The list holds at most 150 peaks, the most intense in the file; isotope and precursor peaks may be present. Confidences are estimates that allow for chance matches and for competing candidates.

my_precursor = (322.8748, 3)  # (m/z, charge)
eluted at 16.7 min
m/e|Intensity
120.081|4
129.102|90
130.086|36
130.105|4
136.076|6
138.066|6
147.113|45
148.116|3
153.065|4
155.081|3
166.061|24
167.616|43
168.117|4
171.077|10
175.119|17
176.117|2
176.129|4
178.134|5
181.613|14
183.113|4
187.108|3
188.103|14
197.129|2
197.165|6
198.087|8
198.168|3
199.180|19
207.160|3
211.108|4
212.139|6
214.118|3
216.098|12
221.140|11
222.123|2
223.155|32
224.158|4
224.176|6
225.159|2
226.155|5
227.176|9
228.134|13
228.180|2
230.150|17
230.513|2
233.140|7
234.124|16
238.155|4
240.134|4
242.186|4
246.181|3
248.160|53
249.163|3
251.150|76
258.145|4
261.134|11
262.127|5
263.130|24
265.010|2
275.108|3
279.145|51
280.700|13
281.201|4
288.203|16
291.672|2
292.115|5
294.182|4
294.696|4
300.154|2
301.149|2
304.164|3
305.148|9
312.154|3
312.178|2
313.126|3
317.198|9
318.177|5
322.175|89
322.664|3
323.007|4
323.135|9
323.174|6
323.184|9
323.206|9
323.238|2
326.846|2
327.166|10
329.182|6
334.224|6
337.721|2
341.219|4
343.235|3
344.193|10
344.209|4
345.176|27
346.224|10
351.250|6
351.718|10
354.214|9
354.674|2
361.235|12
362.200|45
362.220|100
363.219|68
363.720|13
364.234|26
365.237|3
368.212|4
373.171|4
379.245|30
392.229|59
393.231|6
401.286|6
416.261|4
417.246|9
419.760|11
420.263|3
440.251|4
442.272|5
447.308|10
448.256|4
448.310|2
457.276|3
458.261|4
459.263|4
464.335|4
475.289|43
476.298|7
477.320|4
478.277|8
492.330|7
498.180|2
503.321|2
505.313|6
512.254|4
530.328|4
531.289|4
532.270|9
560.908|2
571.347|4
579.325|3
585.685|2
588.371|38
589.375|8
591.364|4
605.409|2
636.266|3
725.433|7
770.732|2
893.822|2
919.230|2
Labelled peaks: 147.11: y1 +K; 248.16: y2 +T; 362.20: y3 +N; 475.29: y4 +L; 588.37: y5 +L; 725.43: y6 +H; 419.76: y7²⁺ +I; 242.19: b2 +KI; 379.25: b3 +H; 492.33: b4 +L; 605.41: b5 +L; 129.10: y1-H2O; 130.09: y1-NH3; 230.15: y2-H2O; 344.19: y3-H2O; 345.18: y3-NH3; 457.28: y4-H2O; 458.26: y4-NH3; 571.35: y5-NH3; 354.21: y6-H2O²⁺; 224.18: b2-H2O; 361.24: b3-H2O; 362.22: b3-NH3; 181.61: b3-NH3²⁺; 238.16: b4-NH3²⁺; 294.70: b5-NH3²⁺; 351.72: b6-NH3²⁺; 351.25: a3; 464.34: a4; 317.20: precursor-NH3³⁺; 329.18: int(LNT); 341.22: int(LLN); 364.23: int(IHL); 477.32: int(IHLL); 478.28: int(HLLN); 130.11: y1-H2O iso1; 148.12: y1 iso1; 249.16: y2 iso1; 365.24: int(IHL) iso1; 420.26: y7²⁺ iso1; 589.38: y5 iso1
Proposed sequence: KIHLLNTK
Posterior probability: 99%
Elemental formula: C44H79N13O11
Monoisotopic mass: 965.6022 Da
Error: +0.4 ppm
Intensity explained: 42%
Cleavages seen: 7 of 7
Source protein: Structural maintenance of chromosomes protein 1B (SMC1B, Q8NDV3)

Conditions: The sample analysed here came from Homo sapiens. Experimental condition: clinical group: histologically normal; time: fetal; material: ovary; extract: basic reversed-phase peptide fractionation; method: basic reversed-phase fractionation, LTQ Orbitrap Elite; fraction: 24. Proteolysis was carried out with trypsin. Fragmentation mode: HCD.